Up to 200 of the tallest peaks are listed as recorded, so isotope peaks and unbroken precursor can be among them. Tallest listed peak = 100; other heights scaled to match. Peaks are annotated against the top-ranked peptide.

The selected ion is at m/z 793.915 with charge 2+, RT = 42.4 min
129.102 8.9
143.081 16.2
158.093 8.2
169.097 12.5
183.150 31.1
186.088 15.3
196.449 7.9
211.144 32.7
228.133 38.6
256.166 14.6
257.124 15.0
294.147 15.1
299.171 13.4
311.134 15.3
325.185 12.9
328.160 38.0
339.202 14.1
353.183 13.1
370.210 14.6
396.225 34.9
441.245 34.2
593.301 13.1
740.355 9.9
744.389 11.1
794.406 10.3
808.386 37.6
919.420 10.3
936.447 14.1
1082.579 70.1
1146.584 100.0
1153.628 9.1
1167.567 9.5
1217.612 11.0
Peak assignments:
y2 294.147
y5 593.301
y8 808.386
y9 936.447
y11 1146.584
y12 1217.612
b2 143.081
b3 256.166
b4 370.210
b5 441.245
y1-H2O 129.102
y8-CH4SO 744.389
y9-NH3 919.420
y11-CH4SO 1082.579
y12-CH4SO 1153.628
b4-NH3 353.183
int. NA-CO 158.093
int. AP 169.097
int. PI-CO 183.150
int. NA 186.088
int. PI 211.144
int. LN 228.133
int. ALN 299.171
int. PIQ 339.202
int. LNAP 396.225
What it could be:
1) AALNAPIQGSAADIM(ox)K: almost certain
Modifications: oxidation on M15 | Chemical formula: C67H115N19O23S | Calculated monoisotopic mass: 1585.8134 Da | Share of listed intensity explained: 83% | Bond coverage: 8 of 15 | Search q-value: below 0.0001

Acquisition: Sample organism: Microbacterium sp. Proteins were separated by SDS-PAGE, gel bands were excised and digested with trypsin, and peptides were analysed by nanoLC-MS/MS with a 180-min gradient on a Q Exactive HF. Experimental condition: strain: HG3. The sample was digested using trypsin. Acquired on Q Exactive HF.